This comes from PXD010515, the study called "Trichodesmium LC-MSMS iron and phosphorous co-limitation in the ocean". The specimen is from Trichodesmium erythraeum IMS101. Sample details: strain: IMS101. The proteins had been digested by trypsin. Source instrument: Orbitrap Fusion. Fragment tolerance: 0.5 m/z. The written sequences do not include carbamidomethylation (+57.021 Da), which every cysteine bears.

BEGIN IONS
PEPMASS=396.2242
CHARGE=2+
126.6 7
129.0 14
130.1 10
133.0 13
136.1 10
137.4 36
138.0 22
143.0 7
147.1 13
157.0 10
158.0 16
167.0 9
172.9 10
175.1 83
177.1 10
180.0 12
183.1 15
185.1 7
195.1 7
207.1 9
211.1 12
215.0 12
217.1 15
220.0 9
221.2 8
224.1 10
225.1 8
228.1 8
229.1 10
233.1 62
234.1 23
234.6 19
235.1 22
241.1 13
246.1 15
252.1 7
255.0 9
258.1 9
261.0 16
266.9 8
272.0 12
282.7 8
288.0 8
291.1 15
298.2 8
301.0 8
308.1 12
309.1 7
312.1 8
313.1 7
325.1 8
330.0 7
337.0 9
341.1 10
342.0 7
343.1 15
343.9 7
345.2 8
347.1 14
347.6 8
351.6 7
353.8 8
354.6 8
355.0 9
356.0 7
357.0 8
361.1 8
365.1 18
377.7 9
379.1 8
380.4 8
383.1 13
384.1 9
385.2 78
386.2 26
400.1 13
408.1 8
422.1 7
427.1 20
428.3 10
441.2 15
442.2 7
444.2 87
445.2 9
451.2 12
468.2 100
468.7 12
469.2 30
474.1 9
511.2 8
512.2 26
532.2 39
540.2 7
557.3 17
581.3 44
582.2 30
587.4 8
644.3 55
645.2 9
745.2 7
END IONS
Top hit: FSLPTAR
Est. probability: 99%
Runners-up: none close
PTMs: none | Calculated monoisotopic mass: 790.4337 Da | Mass error: +0.1 ppm | Share of listed intensity explained: 23% | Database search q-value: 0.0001 | Source protein: K+ channel, inward rectifier, conserved region 2 (Tery_4204, Q10X18) | Observed mass: 790.434 Da
Annotated peaks:
m/z 158.0: y1-NH3
m/z 175.1: y1
m/z 207.1: a2
m/z 217.1: b2-H2O
m/z 228.1: y2-H2O
m/z 229.1: y2-NH3
m/z 235.1: b2
m/z 246.1: y2
m/z 347.1: y3
m/z 444.2: y4
m/z 540.2: y5-NH3
m/z 557.3: y5
m/z 644.3: y6
m/z 645.2: y6 isotope